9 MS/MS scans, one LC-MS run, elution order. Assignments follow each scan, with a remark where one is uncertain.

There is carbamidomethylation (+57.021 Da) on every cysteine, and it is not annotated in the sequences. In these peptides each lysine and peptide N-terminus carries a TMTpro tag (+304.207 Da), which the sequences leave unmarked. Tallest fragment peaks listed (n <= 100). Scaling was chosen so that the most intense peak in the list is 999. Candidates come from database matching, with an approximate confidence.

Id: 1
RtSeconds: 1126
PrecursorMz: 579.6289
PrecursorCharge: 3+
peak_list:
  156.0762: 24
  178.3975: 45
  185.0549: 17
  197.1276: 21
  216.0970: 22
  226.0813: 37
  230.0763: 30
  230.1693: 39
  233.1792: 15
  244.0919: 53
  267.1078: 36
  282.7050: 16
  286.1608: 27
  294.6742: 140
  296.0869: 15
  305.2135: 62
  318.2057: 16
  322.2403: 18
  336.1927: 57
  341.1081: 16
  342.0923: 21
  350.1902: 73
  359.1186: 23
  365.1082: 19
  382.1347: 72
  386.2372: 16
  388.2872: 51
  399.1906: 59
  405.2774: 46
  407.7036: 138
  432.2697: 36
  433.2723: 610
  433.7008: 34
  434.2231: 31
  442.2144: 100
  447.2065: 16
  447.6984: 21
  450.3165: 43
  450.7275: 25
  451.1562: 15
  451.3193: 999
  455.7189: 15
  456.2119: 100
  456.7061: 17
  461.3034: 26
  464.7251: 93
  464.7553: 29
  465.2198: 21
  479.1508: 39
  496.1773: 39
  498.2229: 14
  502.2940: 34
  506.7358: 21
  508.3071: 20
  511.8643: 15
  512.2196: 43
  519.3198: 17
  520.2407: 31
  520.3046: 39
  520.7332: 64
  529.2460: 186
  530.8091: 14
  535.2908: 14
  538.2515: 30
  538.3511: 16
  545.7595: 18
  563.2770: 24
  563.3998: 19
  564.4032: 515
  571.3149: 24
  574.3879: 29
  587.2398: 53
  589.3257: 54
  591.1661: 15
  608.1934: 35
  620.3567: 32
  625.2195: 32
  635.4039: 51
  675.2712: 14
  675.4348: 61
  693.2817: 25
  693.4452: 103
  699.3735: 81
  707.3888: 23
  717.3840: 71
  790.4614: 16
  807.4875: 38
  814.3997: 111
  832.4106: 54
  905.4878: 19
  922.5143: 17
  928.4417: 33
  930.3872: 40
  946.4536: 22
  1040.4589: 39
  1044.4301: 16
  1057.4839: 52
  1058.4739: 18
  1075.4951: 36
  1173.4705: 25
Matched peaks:
mz,ion
451.3193,y1 +K
564.4032,y2 +L
282.7050,y2^2
693.4452,y3 +E
807.4875,y4 +N
922.5143,y5 +D
433.2723,b1 +Q
520.3046,b2 +S
930.3872,b5 +S(ph)QD
1044.4301,b6 +N
1173.4705,b7 +E
675.4348,y3-H2O
790.4614,y4-NH3
905.4878,y5-NH3
502.2940,b2-H2O
589.3257,b3-H3PO4
717.3840,b4-H3PO4
832.4106,b5-H3PO4
946.4536,b6-H3PO4
1075.4951,b7-H3PO4
405.2774,a1
216.0970,internal QD-CO
230.0763,internal DN
244.0919,internal QD
341.1081,internal DNE-H2O
359.1186,internal DNE
305.2135,cleaved tag
Interpretation: QSS(ph)QDNELK (prob. 95%)

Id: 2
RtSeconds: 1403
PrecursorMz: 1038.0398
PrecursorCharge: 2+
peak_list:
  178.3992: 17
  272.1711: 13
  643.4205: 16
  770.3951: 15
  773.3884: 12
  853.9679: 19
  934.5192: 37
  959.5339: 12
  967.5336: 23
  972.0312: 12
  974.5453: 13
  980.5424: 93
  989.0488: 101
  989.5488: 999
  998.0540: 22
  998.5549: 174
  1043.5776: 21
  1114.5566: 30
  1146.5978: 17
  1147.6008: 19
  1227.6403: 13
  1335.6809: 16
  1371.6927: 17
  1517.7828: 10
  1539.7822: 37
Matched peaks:
mz,ion
272.1711,y2 +PR
934.5192,y8
1146.5978,y10 +PD
643.4205,b3-H2O
1043.5776,b7-H3PO4
1335.6809,b9-H2O
989.0488,p-H3PO4^2
1147.6008,y10 isotope
Interpretation: RLSTS(ph)PDVIQGHQPR (prob. 35%) / RLS(ph)TSPDVIQGHQPR (prob. 20%)
Localization is not certain.

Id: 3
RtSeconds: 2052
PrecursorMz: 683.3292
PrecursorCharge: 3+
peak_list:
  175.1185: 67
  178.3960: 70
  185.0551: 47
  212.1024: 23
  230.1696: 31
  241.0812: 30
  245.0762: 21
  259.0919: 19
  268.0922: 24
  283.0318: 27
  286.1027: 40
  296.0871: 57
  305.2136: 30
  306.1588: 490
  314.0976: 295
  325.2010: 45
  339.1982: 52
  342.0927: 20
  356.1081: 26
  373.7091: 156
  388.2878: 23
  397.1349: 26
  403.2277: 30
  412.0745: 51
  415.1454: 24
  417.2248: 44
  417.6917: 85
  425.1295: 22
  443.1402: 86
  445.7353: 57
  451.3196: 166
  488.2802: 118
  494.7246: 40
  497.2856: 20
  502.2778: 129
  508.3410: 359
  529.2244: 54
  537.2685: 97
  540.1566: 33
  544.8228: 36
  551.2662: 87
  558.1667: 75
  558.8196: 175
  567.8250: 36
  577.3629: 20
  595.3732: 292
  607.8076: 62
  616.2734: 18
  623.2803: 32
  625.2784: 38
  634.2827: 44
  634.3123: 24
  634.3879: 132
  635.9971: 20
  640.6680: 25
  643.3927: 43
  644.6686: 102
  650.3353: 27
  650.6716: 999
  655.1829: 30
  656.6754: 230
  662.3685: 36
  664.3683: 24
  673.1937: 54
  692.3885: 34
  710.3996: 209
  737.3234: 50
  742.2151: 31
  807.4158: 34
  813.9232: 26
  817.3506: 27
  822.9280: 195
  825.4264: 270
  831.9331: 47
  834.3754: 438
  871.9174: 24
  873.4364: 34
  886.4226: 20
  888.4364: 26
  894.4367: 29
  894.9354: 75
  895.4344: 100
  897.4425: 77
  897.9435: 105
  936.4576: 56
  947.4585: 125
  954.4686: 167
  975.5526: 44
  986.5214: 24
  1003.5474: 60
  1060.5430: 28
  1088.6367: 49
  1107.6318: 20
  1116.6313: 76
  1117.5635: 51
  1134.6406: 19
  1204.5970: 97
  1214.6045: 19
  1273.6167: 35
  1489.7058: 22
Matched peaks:
mz,ion
175.1185,y1 +R
306.1588,y2 +M
623.2803,y5 +TTD
737.3234,y6 +N
834.3754,y7 +P
417.6917,y7^2
947.4585,y8 +L
1060.5430,y9 +I
1117.5635,y10 +G
1204.5970,y11 +S
339.1982,b3^2 +RSE
494.7246,b6^2 +S(ph)SG
551.2662,b7^2 +I
1214.6045,b8 +L
607.8076,b8^2
871.9174,b13^2
817.3506,y7-NH3
1273.6167,y12-H3PO4
373.7091,b4-H3PO4^2
417.2248,b5-H3PO4^2
445.7353,b6-H3PO4^2
1003.5474,b7-H3PO4
502.2778,b7-H3PO4^2
1116.6313,b8-H3PO4
558.8196,b8-H3PO4^2
664.3683,b10-H3PO4^2
822.9280,b13-H3PO4^2
650.6716,p-H3PO4^3
212.1024,internal PN
529.2244,internal PNTTD
305.2136,cleaved tag
Interpretation: RSES(ph)SGILPNTTDMR (prob. 98%)

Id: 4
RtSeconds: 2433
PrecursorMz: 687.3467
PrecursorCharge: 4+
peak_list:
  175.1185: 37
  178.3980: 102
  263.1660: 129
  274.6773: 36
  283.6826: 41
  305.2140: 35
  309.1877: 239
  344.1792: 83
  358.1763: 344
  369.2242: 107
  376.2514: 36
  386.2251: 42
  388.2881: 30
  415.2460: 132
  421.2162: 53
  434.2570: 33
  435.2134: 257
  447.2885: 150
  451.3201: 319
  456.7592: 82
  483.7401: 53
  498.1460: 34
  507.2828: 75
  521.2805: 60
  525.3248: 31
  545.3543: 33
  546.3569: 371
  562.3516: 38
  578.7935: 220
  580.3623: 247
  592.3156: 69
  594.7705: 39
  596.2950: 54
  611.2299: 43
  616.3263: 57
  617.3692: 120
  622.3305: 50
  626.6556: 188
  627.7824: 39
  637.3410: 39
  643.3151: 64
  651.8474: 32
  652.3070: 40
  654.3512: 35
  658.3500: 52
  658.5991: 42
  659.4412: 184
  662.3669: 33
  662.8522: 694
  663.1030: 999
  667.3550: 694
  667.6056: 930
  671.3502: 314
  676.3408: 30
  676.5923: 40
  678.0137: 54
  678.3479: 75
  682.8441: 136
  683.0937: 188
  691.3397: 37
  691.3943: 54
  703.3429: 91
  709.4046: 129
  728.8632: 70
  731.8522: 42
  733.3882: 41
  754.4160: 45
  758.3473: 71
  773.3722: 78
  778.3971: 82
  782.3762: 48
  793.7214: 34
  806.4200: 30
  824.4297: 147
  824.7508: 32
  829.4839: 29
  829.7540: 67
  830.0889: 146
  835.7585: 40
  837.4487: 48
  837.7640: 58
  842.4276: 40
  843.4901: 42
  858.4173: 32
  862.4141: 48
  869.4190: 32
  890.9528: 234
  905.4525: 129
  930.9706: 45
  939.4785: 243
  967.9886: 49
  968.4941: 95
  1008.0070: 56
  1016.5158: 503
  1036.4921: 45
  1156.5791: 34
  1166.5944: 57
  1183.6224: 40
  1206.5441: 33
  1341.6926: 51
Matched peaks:
mz,ion
175.1185,y1 +R
369.2242,y3 +PP
525.3248,y4 +R
263.1660,y4^2
1183.6224,y10
592.3156,y10^2
1341.6926,y12 +GT
671.3502,y12^2
728.8632,y13^2 +D
778.3971,y14^2 +V
842.4276,y15^2 +Q
890.9528,y16^2 +P
939.4785,y17^2 +P
626.6556,y17^3
967.9886,y18^2 +G
1016.5158,y19^2 +P
678.0137,y19^3
274.6773,b2^2 +SR
358.1763,b3^2 +S(ph)
869.4190,b5 +PG
435.2134,b5^2
483.7401,b6^2 +P
596.2950,b8^2 +PQ
703.3429,b10^2 +VD
731.8522,b11^2 +G
782.3762,b12^2 +T
637.3410,y5-NH3
837.4487,y7-NH3
968.4941,y8-NH3
1166.5944,y10-NH3
930.9706,y17-NH3^2
1008.0070,y19-NH3^2
617.3692,b3-H3PO4
309.1877,b3-H3PO4^2
386.2251,b5-H3PO4^2
654.3512,b10-H3PO4^2
733.3882,b12-H3PO4^2
773.3722,b12-H2O^2
662.8522,p-H3PO4^4
682.8441,p-H2O^4
683.0937,p-NH3^4
305.2140,cleaved tag
663.1030,p-H3PO4^4 isotope
678.3479,y19^3 isotope
Interpretation: SRS(ph)PGPPQVDGTPTMSLERPPR (prob. 98%)

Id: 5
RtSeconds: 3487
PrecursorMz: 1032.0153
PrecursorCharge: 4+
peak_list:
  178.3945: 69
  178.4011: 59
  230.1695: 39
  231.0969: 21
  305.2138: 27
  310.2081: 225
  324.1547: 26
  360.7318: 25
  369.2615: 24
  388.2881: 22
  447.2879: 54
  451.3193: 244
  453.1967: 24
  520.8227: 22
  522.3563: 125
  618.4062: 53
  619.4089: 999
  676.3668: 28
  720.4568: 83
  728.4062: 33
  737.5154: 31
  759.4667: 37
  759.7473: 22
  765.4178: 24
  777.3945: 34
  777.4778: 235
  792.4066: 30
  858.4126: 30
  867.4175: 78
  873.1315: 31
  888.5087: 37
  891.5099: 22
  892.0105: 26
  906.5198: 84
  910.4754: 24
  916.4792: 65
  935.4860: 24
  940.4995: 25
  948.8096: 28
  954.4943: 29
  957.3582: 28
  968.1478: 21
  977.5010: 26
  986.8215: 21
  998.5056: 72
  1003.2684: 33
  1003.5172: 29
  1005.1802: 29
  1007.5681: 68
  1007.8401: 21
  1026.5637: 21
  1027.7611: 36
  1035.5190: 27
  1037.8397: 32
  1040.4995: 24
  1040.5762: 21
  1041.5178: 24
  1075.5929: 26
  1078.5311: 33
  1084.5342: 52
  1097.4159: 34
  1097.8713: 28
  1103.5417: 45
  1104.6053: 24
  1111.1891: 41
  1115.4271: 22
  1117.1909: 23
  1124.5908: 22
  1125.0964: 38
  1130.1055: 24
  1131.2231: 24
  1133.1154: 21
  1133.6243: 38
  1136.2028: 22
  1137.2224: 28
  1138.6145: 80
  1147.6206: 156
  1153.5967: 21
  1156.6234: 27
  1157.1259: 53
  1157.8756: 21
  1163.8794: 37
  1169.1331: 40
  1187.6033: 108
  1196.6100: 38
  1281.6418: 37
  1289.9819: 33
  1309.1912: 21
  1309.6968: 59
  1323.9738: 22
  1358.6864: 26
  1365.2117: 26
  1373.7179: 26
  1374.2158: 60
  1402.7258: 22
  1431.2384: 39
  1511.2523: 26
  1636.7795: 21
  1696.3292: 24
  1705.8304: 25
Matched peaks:
mz,ion
451.3193,y1 +K
522.3563,y2 +A
619.4089,y3 +P
310.2081,y3^2
720.4568,y4 +T
360.7318,y4^2
777.4778,y5 +G
906.5198,y6 +E
1007.5681,y7 +T
1281.6418,y10 +GGC
1636.7795,y13 +PEE
867.4175,y14^2 +P
737.5154,b1 +K
369.2615,b1^2
1138.6145,b4 +S(ph)SF
676.3668,b6^2 +NV
777.3945,b8^2 +SD
940.4995,b11^2 +VAR
1124.5908,b15^2
1196.6100,b17^2 +GS
948.8096,b21^3
986.8215,b23^3 +GG
759.4667,y5-H2O
888.5087,y6-H2O
858.4126,y14-H2O^2
447.2879,b3-H3PO4^2
520.8227,b4-H3PO4^2
728.4062,b8-H3PO4^2
891.5099,b11-H3PO4^2
1075.5929,b15-H3PO4^2
1147.6206,b17-H3PO4^2
1187.6033,b17-H2O^2
1309.1912,b20-H3PO4^2
1373.7179,b21-H3PO4^2
1027.7611,p-NH3^4
231.0969,internal TE
324.1547,internal PPE
453.1967,internal PPEE
305.2138,cleaved tag
892.0105,b11-H3PO4^2 isotope
1125.0964,b15^2 isotope
1309.6968,b20-H3PO4^2 isotope
1374.2158,b21-H3PO4^2 isotope
Interpretation: KS(ph)SFNVSDVARPEAAGSPPEEGGCTEGTPAK (prob. 50%) / KSS(ph)FNVSDVARPEAAGSPPEEGGCTEGTPAK (prob. 45%)
Localization is not certain.

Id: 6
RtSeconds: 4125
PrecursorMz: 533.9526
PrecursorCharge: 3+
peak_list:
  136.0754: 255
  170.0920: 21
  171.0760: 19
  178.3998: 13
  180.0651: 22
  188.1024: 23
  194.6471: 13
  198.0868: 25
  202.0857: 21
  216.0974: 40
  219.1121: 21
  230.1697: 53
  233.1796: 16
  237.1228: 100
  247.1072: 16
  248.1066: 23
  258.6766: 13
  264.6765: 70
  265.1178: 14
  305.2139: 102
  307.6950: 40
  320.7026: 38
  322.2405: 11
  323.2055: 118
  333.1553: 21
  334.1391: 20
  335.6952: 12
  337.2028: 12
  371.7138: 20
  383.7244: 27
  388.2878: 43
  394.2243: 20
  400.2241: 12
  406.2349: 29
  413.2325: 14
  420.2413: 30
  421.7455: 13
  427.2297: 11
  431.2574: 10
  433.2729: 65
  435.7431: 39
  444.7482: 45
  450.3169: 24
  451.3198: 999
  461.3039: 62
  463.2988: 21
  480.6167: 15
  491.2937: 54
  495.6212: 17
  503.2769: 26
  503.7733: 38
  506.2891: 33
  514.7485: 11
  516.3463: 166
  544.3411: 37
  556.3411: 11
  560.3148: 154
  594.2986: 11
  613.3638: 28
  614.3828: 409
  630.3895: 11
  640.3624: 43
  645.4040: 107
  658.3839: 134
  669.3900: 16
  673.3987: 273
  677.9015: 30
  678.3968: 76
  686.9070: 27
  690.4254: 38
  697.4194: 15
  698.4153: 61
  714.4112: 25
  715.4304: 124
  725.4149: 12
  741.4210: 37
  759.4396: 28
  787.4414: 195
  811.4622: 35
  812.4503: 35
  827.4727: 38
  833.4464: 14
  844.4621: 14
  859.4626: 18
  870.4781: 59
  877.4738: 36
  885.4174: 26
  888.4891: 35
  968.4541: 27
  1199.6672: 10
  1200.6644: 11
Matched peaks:
mz,ion
451.3198,y1 +K
614.3828,y2 +Y
307.6950,y2^2
715.4304,y3 +T
491.2937,b1 +W
885.4174,b4 +S(ph)LN
697.4194,y3-H2O
811.4622,y4-H2O
812.4503,y4-NH3
406.2349,y4-H2O^2
506.2891,y6-H3PO4^2
560.3148,b2-H3PO4
673.3987,b3-H3PO4
787.4414,b4-H3PO4
888.4891,b5-H3PO4
968.4541,b5-H2O
463.2988,a1
188.1024,internal NT-CO
198.0868,internal NT-H2O
216.0974,internal NT
237.1228,internal TY-CO
247.1072,internal TY-H2O
265.1178,internal TY
136.0754,imm Y
305.2139,cleaved tag
Interpretation: WS(ph)LNTYK (prob. 99%)

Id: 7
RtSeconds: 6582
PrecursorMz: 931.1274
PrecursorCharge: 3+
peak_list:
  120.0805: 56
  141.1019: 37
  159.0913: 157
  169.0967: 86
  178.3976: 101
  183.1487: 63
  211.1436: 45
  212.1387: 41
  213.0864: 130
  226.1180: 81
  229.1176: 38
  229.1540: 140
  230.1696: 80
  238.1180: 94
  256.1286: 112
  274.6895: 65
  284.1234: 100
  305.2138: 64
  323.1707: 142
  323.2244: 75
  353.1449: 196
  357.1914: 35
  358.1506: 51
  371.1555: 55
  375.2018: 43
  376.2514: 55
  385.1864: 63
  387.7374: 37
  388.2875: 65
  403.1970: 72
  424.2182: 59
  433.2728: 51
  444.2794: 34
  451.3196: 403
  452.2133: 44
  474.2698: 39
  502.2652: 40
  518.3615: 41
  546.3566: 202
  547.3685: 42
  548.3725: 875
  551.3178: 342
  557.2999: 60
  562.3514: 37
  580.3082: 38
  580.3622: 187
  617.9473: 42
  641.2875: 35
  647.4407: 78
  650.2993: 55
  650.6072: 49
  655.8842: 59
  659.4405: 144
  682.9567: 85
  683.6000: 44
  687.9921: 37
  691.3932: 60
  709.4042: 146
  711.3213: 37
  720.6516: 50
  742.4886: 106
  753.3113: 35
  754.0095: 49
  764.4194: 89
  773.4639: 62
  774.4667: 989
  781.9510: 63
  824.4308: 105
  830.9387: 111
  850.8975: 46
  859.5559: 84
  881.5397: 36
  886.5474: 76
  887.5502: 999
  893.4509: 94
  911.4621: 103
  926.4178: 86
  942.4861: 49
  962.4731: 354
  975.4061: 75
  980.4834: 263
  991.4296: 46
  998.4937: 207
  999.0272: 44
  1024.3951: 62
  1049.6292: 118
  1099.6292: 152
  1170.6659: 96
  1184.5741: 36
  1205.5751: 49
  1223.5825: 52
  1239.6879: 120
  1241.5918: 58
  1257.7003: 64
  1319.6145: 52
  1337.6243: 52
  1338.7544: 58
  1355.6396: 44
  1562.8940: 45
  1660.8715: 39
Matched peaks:
mz,ion
451.3196,y1 +K
580.3622,y2 +E
709.4042,y3 +E
824.4308,y4 +D
911.4621,y5 +S
998.4937,y6 +S
1184.5741,y7 +W
1241.5918,y8 +G
1355.6396,y9 +N
376.2514,b1 +A
433.2728,b2 +G
546.3566,b3 +L
659.4405,b4 +L
774.4667,b5 +D
887.5502,b6 +L
1099.6292,b8 +PD
1170.6659,b9 +A
562.3514,y2-H2O
691.3932,y3-H2O
893.4509,y5-H2O
980.4834,y6-H2O
1223.5825,y8-H2O
1337.6243,y9-H2O
1239.6879,b10-H3PO4
1338.7544,b11-H3PO4
518.3615,a3
859.5559,a6
183.1487,internal LP-CO
211.1436,internal LP
213.0864,internal PD
229.1176,internal LD
284.1234,internal PDA
358.1506,internal NGW
159.0913,imm W
305.2138,cleaved tag
Interpretation: AGLLDLPDAS(ph)VNGWSSDEEK (prob. 80%) / AGLLDLPDASVNGWSS(ph)DEEK (prob. 10%) / AGLLDLPDASVNGWS(ph)SDEEK (prob. 5%)
Localization is not certain.

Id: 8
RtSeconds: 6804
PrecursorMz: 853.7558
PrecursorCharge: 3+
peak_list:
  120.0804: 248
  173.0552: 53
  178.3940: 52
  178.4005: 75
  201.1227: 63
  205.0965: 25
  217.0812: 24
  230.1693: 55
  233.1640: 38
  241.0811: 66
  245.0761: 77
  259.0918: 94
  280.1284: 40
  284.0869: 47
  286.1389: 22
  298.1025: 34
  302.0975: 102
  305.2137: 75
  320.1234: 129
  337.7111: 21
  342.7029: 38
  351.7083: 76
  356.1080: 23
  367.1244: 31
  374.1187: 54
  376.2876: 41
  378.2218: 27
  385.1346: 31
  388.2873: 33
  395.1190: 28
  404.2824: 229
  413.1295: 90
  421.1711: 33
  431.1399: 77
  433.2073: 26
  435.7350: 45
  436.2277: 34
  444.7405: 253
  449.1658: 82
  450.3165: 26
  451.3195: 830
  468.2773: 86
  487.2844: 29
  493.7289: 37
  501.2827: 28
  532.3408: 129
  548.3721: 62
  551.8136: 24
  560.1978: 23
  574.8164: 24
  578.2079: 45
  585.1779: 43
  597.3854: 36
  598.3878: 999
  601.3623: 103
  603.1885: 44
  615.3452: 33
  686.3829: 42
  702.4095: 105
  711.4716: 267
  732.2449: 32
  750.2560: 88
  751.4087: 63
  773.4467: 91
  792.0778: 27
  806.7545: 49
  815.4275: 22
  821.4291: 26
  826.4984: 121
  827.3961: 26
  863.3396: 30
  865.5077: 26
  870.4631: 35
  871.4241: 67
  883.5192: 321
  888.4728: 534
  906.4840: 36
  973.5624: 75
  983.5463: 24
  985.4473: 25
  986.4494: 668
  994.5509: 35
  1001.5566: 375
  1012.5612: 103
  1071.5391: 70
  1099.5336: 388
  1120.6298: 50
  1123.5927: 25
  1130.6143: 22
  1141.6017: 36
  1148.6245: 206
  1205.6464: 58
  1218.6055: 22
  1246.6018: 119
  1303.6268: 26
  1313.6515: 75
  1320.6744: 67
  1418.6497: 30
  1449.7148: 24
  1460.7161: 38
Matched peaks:
mz,ion
451.3195,y1 +K
598.3878,y2 +F
711.4716,y3 +L
826.4984,y4 +D
883.5192,y5 +G
1012.5612,y6 +E
1141.6017,y7 +E
1313.6515,y9 +GD
1460.7161,y10 +F
404.2824,b1 +V
532.3408,b2 +Q
871.4241,b5 +S(ph)TA
986.4494,b6 +D
1099.5336,b7 +I
1246.6018,b8 +F
1303.6268,b9 +G
1418.6497,b10 +D
865.5077,y5-H2O
994.5509,y6-H2O
1123.5927,y7-H2O
601.3623,b3-H3PO4
702.4095,b4-H3PO4
773.4467,b5-H3PO4
888.4728,b6-H3PO4
1001.5566,b7-H3PO4
1148.6245,b8-H3PO4
1205.6464,b9-H3PO4
1320.6744,b10-H3PO4
1449.7148,b11-H3PO4
376.2876,a1
1071.5391,a7
1218.6055,a8
173.0552,internal GD
205.0965,internal FG
217.0812,internal DE-CO
241.0811,internal EE-H2O
245.0761,internal DE
259.0918,internal EE
284.0869,internal GDE-H2O
286.1389,internal GDL
302.0975,internal GDE
320.1234,internal FGD
356.1080,internal DEE-H2O
374.1187,internal DEE
431.1399,internal GDEE
433.2073,internal DIFG
449.1658,internal FGDE
120.0804,imm F
305.2137,cleaved tag
Interpretation: VQS(ph)TADIFGDEEGDLFK (prob. 85%) / VQST(ph)ADIFGDEEGDLFK (prob. 10%)
Localization is not certain.

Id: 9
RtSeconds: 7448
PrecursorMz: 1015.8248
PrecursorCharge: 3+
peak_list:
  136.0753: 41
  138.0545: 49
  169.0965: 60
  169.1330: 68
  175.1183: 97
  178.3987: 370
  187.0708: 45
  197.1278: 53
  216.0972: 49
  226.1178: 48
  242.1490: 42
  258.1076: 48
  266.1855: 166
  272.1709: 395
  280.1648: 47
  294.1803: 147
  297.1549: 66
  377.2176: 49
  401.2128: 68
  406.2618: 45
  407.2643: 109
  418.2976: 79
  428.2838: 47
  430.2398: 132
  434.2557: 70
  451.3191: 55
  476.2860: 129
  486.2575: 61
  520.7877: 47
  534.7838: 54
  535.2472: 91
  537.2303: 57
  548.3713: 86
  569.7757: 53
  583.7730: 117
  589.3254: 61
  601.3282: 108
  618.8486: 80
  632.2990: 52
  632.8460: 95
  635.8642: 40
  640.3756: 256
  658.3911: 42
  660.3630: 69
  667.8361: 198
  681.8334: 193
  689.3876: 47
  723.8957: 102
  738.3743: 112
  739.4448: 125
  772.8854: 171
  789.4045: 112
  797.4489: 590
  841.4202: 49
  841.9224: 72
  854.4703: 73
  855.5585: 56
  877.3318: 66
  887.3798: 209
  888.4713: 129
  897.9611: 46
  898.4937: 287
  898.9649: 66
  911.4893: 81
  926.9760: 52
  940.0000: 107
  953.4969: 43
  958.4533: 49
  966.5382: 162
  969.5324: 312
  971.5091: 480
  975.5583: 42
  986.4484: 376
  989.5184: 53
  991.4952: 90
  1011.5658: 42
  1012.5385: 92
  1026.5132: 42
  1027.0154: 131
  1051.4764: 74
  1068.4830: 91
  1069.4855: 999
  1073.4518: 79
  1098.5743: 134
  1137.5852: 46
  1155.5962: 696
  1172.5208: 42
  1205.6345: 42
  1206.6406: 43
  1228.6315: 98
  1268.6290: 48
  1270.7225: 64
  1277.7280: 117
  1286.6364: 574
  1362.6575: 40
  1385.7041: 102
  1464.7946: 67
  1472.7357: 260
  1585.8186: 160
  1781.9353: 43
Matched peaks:
mz,ion
175.1183,y1 +R
272.1709,y2 +P
401.2128,y3 +E
601.3282,y5 +SI
797.4489,y7 +PV
898.4937,y8 +T
969.5324,y9 +A
1098.5743,y10 +E
1155.5962,y11 +G
1286.6364,y12 +M
1385.7041,y13 +V
1472.7357,y14 +S
1585.8186,y15 +L
1781.9353,y17 +PV
940.0000,y18^2 +P
406.2618,b1 +T
887.3798,b5
986.4484,b6 +V
1137.5852,y11-H2O
1268.6290,y12-H2O
589.3254,b3-H3PO4
660.3630,b4-H3PO4
789.4045,b5-H3PO4
888.4713,b6-H3PO4
1069.4855,b7-H3PO4
1362.6575,b10-H3PO4
958.4533,a6
169.1330,internal PV-CO
187.0708,internal GE
197.1278,internal PV
258.1076,internal GEA
294.1803,internal PPV
407.2643,internal PPVL
Interpretation: TNS(ph)AEVT(ph)PPVLSVMGEATPVSIEPR (prob. 95%)

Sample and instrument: The sample was taken from Homo sapiens. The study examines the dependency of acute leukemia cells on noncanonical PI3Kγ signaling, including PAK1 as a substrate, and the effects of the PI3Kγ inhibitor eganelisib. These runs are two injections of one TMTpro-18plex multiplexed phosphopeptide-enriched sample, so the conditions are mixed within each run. Sample conditions: extract: phosphopeptide enrichment (Fe-NTA). Proteolysis: trypsin. Fragmentation by HCD; spectra measured on Orbitrap Fusion Lumos.